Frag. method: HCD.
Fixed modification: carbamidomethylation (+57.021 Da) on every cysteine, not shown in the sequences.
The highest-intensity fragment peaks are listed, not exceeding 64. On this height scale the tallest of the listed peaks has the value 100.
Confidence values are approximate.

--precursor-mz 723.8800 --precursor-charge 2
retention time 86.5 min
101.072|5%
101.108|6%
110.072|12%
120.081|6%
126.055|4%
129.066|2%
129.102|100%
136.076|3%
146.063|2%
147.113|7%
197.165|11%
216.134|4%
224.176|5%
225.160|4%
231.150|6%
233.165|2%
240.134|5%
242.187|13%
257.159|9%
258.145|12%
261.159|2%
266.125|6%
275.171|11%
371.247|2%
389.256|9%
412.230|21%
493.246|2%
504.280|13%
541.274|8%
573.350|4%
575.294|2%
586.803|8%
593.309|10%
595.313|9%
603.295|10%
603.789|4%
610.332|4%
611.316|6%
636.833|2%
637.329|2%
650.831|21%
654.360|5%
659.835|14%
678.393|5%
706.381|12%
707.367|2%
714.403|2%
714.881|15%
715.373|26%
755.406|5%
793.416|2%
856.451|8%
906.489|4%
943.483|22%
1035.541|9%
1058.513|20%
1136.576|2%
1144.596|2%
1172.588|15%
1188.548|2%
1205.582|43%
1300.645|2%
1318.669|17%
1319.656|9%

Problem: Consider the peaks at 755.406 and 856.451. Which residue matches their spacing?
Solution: The residue mass of threonine (T) is 101.048, which matches the gap of 101.045.

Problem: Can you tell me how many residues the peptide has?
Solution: Length: 12 residues.

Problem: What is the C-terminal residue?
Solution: Residue: lysine (K).

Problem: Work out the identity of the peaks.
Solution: y1 +K = 147.113; y2 +Q = 275.171; y3 +H = 412.230; y4 +E = 541.274; y5 +L = 654.360; y6 +T = 755.406; y7 +T = 856.451; y8 +S = 943.483; y9 +D = 1058.513; y10 +F = 1205.582; y10^2 = 603.295; y11 +L = 1318.669; y11^2 = 659.835; b2 +KL = 242.187; b3 +F = 389.256; b4 +D = 504.280; b7 +STT = 793.416; b8 +L = 906.489; b9 +E = 1035.541; b10 +H = 1172.588; b10^2 = 586.803; b11 +Q = 1300.645; b11^2 = 650.831; y1-18 = 129.102; y2-18 = 257.159; y2-17 = 258.145; y5-17 = 637.329; y10-17 = 1188.548; b2-18 = 224.176; b2-17 = 225.160; b3-18 = 371.247; a1 = 101.108; a10 = 1144.596; precursor-18^2 = 714.881; precursor-17^2 = 715.373; internal-LF-28 = 233.165; internal-LF = 261.159; internal-HQ = 266.125; imm. Q = 101.072; imm. H = 110.072; imm. F = 120.081

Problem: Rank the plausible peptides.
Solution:
#1 KLFDSTTLEHQK	good

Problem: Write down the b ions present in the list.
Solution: b2, b3, b4, b7, b8, b9, b10 and b11.